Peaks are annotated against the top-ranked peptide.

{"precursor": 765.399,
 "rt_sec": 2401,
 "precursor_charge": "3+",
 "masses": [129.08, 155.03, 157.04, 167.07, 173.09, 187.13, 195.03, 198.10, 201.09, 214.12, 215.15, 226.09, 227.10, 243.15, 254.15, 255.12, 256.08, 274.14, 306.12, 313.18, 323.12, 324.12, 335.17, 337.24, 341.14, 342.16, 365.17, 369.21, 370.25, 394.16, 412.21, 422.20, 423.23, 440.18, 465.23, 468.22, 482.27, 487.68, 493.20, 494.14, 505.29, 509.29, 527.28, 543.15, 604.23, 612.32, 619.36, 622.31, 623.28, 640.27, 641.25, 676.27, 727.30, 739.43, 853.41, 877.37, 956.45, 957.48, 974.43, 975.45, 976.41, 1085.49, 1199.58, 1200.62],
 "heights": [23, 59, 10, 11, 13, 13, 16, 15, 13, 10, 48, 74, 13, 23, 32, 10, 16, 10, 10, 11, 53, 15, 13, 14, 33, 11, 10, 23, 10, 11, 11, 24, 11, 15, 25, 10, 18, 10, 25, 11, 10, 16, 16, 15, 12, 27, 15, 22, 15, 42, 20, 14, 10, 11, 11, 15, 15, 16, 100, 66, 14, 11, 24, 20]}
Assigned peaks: 129.08 (y1-H2O), 215.15 (a2), 226.09 (y2-H2O or b2-NH3), 243.15 (b2), 341.14 (y6²⁺), 493.20 (y4-NH3), 494.14 (y4-NH3 iso1), 640.27 (b11²⁺), 727.30 (y13²⁺), 957.48 (b8 or b17²⁺), 1085.49 (b9)
Suggested sequence: QNKVFPQDKGHHPTLGEHPK
How sure: 45%
Measured neutral mass: 2293.175 Da

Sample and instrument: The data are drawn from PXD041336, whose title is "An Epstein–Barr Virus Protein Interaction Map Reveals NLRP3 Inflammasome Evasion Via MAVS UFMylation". organism=Homo sapiens. Conditions of this sample: strain: P3HR-1 ZHT/RHT (Burkitt lymphoma B cell line, type II EBV); material: cells; genotype: doxycycline-inducible HA-tagged EBV ORF; treatment: lytic induction (4-hydroxytamoxifen 400 nM and sodium butyrate 500 µM) plus doxycycline 5 µg/ml bait induction; time: 24 h lytic induction, 15 h doxycycline; medium: RPMI-1640 with 10% FBS; extract: anti-HA affinity purification, HA peptide elution. Digestion of the proteins employed trypsin. Run on Orbitrap Fusion Lumos, fragmented with HCD. Fragment m/z values are accurate only to about 0.5.